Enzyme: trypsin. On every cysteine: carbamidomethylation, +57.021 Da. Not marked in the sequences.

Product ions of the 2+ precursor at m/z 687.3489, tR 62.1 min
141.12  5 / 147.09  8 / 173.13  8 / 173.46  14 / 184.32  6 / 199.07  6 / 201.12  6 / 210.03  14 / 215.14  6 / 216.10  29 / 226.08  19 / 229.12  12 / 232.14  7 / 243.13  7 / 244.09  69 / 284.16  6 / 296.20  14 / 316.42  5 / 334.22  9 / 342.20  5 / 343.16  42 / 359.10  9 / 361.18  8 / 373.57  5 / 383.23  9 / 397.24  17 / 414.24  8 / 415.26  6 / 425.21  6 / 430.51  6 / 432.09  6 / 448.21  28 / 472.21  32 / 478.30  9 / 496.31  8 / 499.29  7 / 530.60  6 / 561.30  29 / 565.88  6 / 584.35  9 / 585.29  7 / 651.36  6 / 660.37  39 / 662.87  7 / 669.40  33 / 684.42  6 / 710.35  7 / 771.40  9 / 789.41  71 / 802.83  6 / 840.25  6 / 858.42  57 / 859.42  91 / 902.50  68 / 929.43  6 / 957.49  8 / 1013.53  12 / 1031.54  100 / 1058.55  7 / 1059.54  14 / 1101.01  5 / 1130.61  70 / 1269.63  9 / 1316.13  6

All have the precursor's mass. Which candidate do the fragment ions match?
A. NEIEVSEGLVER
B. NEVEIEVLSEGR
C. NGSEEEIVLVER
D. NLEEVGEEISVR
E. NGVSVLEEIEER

Answer: B

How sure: secure
Fragment matches: LS-CO internal = 173.13; LS internal = 201.12; EI-CO internal = 215.14; a2 = 216.10; b2-H2O = 226.08; EV internal = 229.12; y2 = 232.14; EI internal = 243.13; b2 = 244.09; VEI internal = 342.20; b3 = 343.16; y3 = 361.18; y4 = 448.21; b4 = 472.21; y5 = 561.30; b5 = 585.29; y6 = 660.37; y7-H2O = 771.40; y7 = 789.41; y8 = 902.50; y9 = 1031.54; y10 = 1130.61